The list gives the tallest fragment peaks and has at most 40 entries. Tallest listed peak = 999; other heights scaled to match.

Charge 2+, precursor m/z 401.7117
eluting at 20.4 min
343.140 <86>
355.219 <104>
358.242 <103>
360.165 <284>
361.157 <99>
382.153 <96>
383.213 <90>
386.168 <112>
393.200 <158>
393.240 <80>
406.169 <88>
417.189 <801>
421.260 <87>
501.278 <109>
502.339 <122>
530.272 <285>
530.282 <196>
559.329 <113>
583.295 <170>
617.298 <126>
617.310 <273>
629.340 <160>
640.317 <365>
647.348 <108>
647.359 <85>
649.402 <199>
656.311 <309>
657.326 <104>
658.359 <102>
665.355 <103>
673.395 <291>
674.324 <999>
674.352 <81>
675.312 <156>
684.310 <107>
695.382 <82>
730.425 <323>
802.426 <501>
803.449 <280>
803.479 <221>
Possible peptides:
* KGSIGFGH (0.90)
Elemental formula: C36H55N11O10
Calculated mass: 801.4133 Da
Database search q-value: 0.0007
Protein: 6,7-dimethyl-8-ribityllumazine synthase (ribH, A0A3M7LFM8)
Residues: 164-171
Species: Chryseobacterium nematophagum
Explained peaks:
343.140 <86> <n/a>
355.219 <104> <n/a>
358.242 <103> <n/a>
360.165 <284> <y3>
361.157 <99> <n/a>
382.153 <96> <n/a>
383.213 <90> <n/a>
386.168 <112> <n/a>
393.200 <158> <prec-NH3^2+>
393.240 <80> <n/a>
406.169 <88> <n/a>
417.189 <801> <y4>
421.260 <87> <n/a>
501.278 <109> <n/a>
502.339 <122> <n/a>
530.272 <285> <y5>
530.282 <196> <n/a>
559.329 <113> <n/a>
583.295 <170> <n/a>
617.298 <126> <n/a>
617.310 <273> <y6>
629.340 <160> <b7-H2O>
640.317 <365> <n/a>
647.348 <108> <b7>
647.359 <85> <n/a>
649.402 <199> <n/a>
656.311 <309> <y7-H2O>
657.326 <104> <n/a>
658.359 <102> <n/a>
665.355 <103> <n/a>
673.395 <291> <n/a>
674.324 <999> <y7>
674.352 <81> <n/a>
675.312 <156> <n/a>
684.310 <107> <n/a>
695.382 <82> <n/a>
730.425 <323> <n/a>
802.426 <501> <n/a>
803.449 <280> <n/a>
803.479 <221> <n/a>

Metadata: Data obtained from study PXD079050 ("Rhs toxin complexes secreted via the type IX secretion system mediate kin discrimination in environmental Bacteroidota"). Sample from Chryseobacterium nematophagum. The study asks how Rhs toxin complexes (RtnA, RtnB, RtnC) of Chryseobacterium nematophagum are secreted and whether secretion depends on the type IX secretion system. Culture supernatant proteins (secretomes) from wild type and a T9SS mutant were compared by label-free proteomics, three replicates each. Experimental condition: material: culture supernatant (secreted proteins); time: overnight culture; extract: TCA precipitation. The digesting enzyme was trypsin. Spectrometer: timsTOF HT.